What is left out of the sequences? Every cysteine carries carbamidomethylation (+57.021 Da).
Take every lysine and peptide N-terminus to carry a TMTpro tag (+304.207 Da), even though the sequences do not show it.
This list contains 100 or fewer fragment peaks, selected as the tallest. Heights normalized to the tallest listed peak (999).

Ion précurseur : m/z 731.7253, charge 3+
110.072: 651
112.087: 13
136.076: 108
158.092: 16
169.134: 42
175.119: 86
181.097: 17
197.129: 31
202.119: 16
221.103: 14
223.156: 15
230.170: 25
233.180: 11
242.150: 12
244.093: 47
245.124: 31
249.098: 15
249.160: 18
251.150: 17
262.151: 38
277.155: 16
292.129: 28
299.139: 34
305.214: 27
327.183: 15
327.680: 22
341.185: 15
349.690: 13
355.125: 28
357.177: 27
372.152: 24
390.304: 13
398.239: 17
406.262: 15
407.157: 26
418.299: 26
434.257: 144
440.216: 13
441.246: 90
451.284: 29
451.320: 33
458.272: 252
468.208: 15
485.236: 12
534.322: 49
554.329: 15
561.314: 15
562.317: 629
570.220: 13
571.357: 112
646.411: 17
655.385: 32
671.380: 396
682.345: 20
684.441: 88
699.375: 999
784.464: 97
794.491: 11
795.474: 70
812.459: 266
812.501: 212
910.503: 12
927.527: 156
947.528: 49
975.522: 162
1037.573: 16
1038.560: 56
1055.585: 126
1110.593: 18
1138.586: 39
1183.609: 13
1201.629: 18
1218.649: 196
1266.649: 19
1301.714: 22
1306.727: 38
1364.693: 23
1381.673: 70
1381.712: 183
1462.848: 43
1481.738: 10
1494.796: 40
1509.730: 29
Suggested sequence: EQHLYYQDQLLPVSR, very high, 99%
Mods: only the fixed ones; Bond coverage: 13 of 14; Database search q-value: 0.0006; Observed mass: 2192.154 Da; Order not shown by the fragments: P12-V13
Fragment annotation:
- 110.072: H immonium
- 112.087: R-17 immonium
- 136.076: Y immonium
- 158.092: y1-17
- 169.134: internal PV-28
- 175.119: y1
- 197.129: internal PV
- 223.156: internal HL-28
- 242.150: internal QL
- 244.093: internal QD
- 245.124: y2-17
- 249.160: internal LY-28
- 251.150: internal HL
- 262.151: y2
- 277.155: internal LY
- 292.129: internal YQ
- 305.214: whole tag
- 341.185: b3-18^2
- 357.177: internal DQL
- 372.152: internal QDQ
- 398.239: y7-17^2
- 406.262: a1
- 407.157: internal YQD
- 434.257: b1
- 440.216: internal LYY
- 441.246: y4-17
- 458.272: y4
- 485.236: internal QDQL
- 534.322: a2
- 554.329: y5-17
- 562.317: b2
- 570.220: internal YYQD
- 571.357: y5
- 671.380: a3
- 682.345: b3-17
- 684.441: y6
- 699.375: b3
- 784.464: a4
- 794.491: y7-18
- 795.474: y7-17
- 812.459: b4
- 812.501: y7
- 910.503: y8-17
- 927.527: y8
- 947.528: a5
- 975.522: b5
- 1037.573: y9-18
- 1038.560: y9-17
- 1055.585: y9
- 1110.593: a6
- 1138.586: b6
- 1201.629: y10-17
- 1218.649: y10
- 1266.649: b7
- 1364.693: y11-17
- 1381.673: b8
- 1381.712: y11
- 1481.738: a9
- 1494.796: y12
- 1509.730: b9

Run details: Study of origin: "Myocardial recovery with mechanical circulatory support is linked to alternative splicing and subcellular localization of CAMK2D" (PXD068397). The sample material stems from Homo sapiens. Proteolysis was carried out with trypsin. The experiment used Q Exactive HF-X as its mass spectrometer. These are deconvoluted peaks, so an ion of higher charge, the precursor included, can appear at its 1+ m/z.